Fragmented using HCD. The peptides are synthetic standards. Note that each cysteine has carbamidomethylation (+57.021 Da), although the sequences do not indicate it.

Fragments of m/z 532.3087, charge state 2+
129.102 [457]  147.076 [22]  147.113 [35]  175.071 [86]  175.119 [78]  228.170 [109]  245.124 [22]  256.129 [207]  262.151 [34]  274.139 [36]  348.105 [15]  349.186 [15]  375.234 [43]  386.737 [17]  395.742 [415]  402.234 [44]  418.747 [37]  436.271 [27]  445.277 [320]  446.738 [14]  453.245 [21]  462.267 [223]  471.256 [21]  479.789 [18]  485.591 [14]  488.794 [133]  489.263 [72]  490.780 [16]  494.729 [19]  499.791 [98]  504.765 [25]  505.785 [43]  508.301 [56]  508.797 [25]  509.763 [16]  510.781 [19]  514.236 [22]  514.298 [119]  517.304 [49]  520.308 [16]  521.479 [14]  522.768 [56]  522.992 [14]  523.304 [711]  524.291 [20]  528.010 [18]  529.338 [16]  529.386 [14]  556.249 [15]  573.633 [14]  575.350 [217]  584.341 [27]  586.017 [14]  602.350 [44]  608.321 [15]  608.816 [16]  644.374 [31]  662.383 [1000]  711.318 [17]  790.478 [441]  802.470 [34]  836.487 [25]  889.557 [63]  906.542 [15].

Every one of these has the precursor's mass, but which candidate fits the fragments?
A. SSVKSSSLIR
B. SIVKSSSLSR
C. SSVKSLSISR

Option C. Ion types: b and y; matched: 12 for A, 7 for B and 16 for C.

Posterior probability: 0.99
Fragment annotation: 147.076 is a2 | 175.071 is b2 | 175.119 is y1 | 228.170 is internal VK | 245.124 is y2-17 | 256.129 is b3-18 | 262.151 is y2 | 274.139 is b3 | 375.234 is y3 | 386.737 is y7-18(2+) | 395.742 is y7(2+) | 402.234 is b4 | 436.271 is y8-18(2+) | 445.277 is y8(2+) | 462.267 is y4 | 471.256 is b5-18 | 479.789 is y9-18(2+) | 488.794 is y9(2+) | 489.263 is b5 | 523.304 is precursor-18(2+) | 575.350 is y5 | 584.341 is b6-18 | 602.350 is b6 | 644.374 is y6-18 | 662.383 is y6 | 790.478 is y7 | 802.470 is b8